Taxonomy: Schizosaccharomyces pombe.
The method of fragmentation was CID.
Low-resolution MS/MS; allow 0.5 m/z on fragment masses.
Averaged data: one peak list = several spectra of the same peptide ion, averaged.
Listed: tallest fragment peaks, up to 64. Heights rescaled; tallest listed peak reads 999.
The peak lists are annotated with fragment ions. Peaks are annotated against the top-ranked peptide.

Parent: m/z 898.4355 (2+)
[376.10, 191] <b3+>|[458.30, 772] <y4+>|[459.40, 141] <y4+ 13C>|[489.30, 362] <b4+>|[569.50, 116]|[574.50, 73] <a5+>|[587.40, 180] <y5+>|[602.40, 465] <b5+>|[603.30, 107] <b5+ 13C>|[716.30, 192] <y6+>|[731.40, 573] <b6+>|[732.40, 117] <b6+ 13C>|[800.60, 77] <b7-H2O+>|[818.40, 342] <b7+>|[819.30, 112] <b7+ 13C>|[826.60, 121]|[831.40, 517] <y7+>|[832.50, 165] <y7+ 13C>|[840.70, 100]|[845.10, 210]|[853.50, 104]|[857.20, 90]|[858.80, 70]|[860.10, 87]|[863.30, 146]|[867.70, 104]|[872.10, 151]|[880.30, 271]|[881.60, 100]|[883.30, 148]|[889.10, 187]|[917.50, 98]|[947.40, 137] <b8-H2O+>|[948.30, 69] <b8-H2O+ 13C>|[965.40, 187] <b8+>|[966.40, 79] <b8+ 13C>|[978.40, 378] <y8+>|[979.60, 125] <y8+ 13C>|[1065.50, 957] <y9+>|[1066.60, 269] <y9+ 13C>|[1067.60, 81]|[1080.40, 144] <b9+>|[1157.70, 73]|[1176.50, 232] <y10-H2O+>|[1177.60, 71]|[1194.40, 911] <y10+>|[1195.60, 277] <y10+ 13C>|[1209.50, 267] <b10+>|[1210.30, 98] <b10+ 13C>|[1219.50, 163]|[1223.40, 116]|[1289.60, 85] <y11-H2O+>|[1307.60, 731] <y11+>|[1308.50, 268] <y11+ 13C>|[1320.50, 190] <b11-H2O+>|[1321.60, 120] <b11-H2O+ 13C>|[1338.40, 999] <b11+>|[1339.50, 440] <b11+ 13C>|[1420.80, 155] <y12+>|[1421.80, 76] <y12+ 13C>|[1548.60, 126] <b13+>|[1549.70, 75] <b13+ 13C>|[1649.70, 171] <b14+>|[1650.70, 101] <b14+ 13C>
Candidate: DPYLIESFDEEPLTK (99%)
Molecular formula: C82H122N16O29
Species: Schizosaccharomyces pombe